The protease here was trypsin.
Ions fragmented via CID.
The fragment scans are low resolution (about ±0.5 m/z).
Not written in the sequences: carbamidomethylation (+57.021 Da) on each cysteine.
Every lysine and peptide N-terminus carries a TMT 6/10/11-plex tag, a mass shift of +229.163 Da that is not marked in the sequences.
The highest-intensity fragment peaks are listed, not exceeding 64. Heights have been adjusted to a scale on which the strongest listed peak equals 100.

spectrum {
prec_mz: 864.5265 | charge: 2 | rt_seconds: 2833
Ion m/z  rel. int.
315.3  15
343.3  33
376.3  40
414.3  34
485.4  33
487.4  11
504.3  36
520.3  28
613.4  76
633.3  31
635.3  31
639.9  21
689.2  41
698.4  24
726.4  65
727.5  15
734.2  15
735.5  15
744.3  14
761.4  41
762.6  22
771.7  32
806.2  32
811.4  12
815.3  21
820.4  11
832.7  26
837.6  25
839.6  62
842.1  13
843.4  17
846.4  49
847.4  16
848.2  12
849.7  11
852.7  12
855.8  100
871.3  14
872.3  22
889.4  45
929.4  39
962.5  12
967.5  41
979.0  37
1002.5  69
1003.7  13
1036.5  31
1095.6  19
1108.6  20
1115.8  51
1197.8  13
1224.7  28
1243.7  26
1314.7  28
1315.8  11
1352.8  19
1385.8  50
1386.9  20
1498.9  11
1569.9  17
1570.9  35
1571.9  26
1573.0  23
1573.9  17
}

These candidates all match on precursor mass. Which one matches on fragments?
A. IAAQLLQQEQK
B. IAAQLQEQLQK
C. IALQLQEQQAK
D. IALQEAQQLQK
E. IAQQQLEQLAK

It's A: IAAQLLQQEQK.

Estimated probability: 0.99
Interpreted peaks: 855.8 is parent-H2O 2+ | 613.4 is b4 | 1002.5 is y6 | 726.4 is b5 | 839.6 is b6 | 1115.8 is y7 | 1385.8 is y10 | 889.4 is y5 | 761.4 is y4 | 967.5 is b7 | 376.3 is y1 | 504.3 is y2 | 414.3 is b2 | 485.4 is b3 | 343.3 is b1 | 633.3 is y3 | 1224.7 is b9 | 1314.7 is y9 | 1243.7 is y8 | 698.4 is a5 | 1386.9 is y10 isotope | 1095.6 is b8 | 1352.8 is b10 | 727.5 is b5 isotope | 315.3 is a1 | 744.3 is y4-NH3 | 1315.8 is y9 isotope | 487.4 is y2-NH3